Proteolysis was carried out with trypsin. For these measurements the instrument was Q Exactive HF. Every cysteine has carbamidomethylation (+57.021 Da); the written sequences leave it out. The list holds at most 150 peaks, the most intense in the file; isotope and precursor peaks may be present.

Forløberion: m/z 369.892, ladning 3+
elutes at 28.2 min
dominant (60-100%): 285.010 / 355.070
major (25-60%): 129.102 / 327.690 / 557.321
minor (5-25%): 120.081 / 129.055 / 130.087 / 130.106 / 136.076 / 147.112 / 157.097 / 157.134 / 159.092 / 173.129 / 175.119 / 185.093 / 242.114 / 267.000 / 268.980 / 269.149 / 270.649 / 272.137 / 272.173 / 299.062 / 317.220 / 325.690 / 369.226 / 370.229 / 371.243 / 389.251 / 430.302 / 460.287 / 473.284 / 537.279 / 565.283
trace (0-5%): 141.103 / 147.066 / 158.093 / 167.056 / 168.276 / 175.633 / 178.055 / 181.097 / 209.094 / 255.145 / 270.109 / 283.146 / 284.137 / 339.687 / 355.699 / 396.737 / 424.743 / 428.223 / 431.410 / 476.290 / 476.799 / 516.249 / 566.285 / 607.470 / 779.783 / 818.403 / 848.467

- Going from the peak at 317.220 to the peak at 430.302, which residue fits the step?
  Delta = 113.082; match: leucine or isoleucine (L/I) (residue mass 113.084).

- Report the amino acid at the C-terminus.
  That is lysine (K).

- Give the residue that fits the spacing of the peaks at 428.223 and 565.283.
  It works out to 137.060, which fits histidine (H) (residue mass 137.059).

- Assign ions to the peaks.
  a2 129.102; y1-NH3 130.087; a2 iso1 130.106; y1 147.112; b2 157.097; b5^2 283.146; y3 317.220; b6^2 339.687; b8^2 424.743; b4 428.223; y4 430.302; y8^2 476.290; b5 565.283; b5 iso1 566.285; b8 848.467

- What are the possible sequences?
  GVDRHLLGLK [99%]

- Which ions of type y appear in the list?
  y1, y3, y4 and y8.

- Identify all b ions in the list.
  b2, b4, b5, b6 and b8.

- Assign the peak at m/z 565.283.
  The identity of the m/z 565.283 peak is b5: the first 5 residues (GVDRH), charge 1+.